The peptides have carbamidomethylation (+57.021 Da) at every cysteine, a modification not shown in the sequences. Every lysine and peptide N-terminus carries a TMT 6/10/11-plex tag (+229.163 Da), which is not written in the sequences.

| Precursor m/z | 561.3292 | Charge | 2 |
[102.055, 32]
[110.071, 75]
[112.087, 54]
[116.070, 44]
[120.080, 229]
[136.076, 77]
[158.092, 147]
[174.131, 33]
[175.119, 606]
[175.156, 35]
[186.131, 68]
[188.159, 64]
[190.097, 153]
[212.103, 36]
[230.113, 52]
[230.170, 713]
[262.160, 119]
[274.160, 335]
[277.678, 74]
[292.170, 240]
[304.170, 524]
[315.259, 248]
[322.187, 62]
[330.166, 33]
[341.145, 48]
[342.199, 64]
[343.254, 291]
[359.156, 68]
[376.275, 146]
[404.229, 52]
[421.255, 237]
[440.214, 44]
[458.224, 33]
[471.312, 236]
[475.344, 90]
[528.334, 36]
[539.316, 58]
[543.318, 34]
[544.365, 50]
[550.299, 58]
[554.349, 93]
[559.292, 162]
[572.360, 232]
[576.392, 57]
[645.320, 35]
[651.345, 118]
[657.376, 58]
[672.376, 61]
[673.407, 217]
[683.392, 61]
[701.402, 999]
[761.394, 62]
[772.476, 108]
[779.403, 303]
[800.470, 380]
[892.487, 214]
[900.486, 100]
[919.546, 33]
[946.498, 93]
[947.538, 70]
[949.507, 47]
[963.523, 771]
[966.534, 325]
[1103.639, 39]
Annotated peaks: y_1 +R = 175.119, y_2 +F = 322.187, y_3 +V = 421.255, y_4 +E = 550.299, y_5 +T = 651.345, y_6 +Q = 779.403, b_1 +I = 343.254, b_2 +Q = 471.312, b_3 +T = 572.360, b_4 +E = 701.402, b_5 +V = 800.470, b_6 +F = 947.538, y_1-NH3 = 158.092, y_3-NH3 = 404.229, y_6-H2O = 761.394, b_3-H2O = 554.349, b_4-H2O = 683.392, a_1 = 315.259, a_3 = 544.365, a_4 = 673.407, a_5 = 772.476, a_6 = 919.546, internal QT-H2O = 212.103, internal QT = 230.113, internal TEV = 330.166, internal QTE-H2O = 341.145, internal QTE = 359.156, internal QTEV = 458.224, imm(E) = 102.055, imm(R-NH3) = 112.087, imm(F) = 120.080, tag ion = 230.170
Peptide call: IQTEVFR, probability 0.98
Chemical formula: C48[13C]4H85N12[15N]O14
Calculated mass: 1120.6443 Da
Share of listed intensity explained: 58%
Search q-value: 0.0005
Observed mass: 1120.644 Da

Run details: Digestion was done with trypsin. Acquisition instrument: Orbitrap Fusion Lumos.